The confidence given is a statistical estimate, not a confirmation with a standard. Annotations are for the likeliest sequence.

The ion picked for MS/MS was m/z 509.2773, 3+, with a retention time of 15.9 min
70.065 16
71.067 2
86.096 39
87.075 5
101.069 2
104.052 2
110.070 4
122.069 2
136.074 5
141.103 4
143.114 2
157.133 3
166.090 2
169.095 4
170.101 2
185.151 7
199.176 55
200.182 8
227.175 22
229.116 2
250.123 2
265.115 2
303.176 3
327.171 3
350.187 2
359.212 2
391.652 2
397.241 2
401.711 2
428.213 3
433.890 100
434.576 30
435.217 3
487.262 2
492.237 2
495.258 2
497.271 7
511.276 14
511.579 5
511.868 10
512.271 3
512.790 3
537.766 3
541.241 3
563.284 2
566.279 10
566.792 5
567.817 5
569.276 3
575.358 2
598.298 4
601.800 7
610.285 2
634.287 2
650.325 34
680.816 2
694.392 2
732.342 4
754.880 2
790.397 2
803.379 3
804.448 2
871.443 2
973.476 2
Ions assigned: 303.176 y2; 569.276 y4; 732.342 y5; 803.379 y6; 973.476 y8; 537.766 y9++; 566.279 y10++; 601.800 y11++; 650.325 y12++; 227.175 b2; 497.271 internal PAGTGL; 70.065 P immonium; 86.096 L/I immonium; 110.070 H immonium; 136.074 Y immonium; 71.067 P immonium isotope
Peptide: LIPAGTGLAYHEQR (highly likely)
Modifications: none | Share of listed intensity explained: 33% | Bond coverage: 9 of 13 | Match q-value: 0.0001 | Protein: DNA-directed RNA polymerase subunit beta' (rpoC, G4STM4) | Observed mass: 1524.810 Da | Order not fixed by the main ion series: G7-L8, H11-E12, Q13-R14

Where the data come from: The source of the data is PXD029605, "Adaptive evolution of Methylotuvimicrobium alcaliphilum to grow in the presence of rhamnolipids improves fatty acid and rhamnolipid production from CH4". Organism: Methylotuvimicrobium alcaliphilum 20Z. Sample details: material: cells; medium: Pi medium with methane. Proteins were subjected to digestion with trypsin. Data acquired on 6550 iFunnel Q-TOF LC/MS.